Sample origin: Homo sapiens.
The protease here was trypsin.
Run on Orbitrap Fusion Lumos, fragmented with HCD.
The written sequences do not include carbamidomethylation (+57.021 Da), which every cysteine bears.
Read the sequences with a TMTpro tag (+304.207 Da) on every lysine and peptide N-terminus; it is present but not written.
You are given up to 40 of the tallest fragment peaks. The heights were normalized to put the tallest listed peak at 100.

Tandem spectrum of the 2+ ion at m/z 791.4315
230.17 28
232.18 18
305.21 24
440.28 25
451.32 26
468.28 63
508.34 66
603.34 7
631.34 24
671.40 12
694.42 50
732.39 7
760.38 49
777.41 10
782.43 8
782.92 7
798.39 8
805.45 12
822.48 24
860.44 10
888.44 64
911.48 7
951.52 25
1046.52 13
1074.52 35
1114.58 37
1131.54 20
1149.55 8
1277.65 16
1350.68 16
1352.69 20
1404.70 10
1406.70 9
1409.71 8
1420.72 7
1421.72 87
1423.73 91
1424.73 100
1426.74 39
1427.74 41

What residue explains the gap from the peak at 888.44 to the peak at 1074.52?
Difference 186.08, in line with tryptophan (W) (residue mass 186.08).

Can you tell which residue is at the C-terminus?
K, that is, lysine.

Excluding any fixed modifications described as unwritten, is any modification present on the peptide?
No, nothing to report.

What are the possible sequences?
{"YYEQWGK": 0.99}

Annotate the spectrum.
  305.21 whole tag
  440.28 a1
  451.32 y1
  468.28 b1
  508.34 y2
  603.34 a2
  631.34 b2
  694.42 y3
  732.39 a3
  760.38 b3
  782.43 parent-H2O++
  782.92 parent-NH3++
  805.45 y4-NH3
  822.48 y4
  860.44 a4
  888.44 b4
  951.52 y5
  1046.52 a5
  1074.52 b5
  1114.58 y6
  1131.54 b6

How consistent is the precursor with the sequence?
The computed m/z is 791.4315; the error is therefore 0.0 ppm.

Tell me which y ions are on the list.
y1, y2, y3, y4, y5 and y6.